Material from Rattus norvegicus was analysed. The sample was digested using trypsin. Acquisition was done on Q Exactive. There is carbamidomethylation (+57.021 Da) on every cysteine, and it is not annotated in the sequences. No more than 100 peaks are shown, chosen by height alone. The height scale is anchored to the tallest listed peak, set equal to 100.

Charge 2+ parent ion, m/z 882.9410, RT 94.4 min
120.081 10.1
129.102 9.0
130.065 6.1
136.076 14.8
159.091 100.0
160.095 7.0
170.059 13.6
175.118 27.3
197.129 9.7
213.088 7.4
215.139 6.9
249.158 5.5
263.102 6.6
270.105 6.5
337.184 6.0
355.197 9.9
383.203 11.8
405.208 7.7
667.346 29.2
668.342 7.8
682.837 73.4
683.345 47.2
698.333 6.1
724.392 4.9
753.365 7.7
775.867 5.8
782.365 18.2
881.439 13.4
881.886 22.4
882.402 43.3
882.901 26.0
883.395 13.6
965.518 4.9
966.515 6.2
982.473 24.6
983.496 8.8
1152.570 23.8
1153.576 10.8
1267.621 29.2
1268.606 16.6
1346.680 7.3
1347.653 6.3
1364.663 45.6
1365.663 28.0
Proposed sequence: ITWPN(+0.98)GLTVDYVTER (confidence 99%)
PTMs: deamidation on N5; Elemental formula: C80H121N19O26; Intensity explained: 69%; Backbone bonds with an ion: 9 of 14; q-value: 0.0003; Protein: Prolow-density lipoprotein receptor-related protein 1 (Lrp1, G3V928); Order not shown by the fragments: I1-T2, G6-L7, T8-V9, Y11-V12, T13-E14
Ions assigned: y1 at 175.118, y3 at 405.208, y5 at 667.346, y6 at 782.365, y8 at 982.473, y10 at 1152.570, y11 at 1267.621, y12 at 1364.663, y12^2+ at 682.837, y13^2+ at 775.867, b2 at 215.139, y12-17 at 1347.653, b2-18 at 197.129, b3-18 at 383.203, b9-18 at 965.518, int. PN(+0.98) at 213.088, int. PN(+0.98)G at 270.105, imm(Y) at 136.076, imm(W) at 159.091, imm(W) M+1 at 160.095, y12^2+ M+1 at 683.345, y10 M+1 at 1153.576, y12 M+1 at 1365.663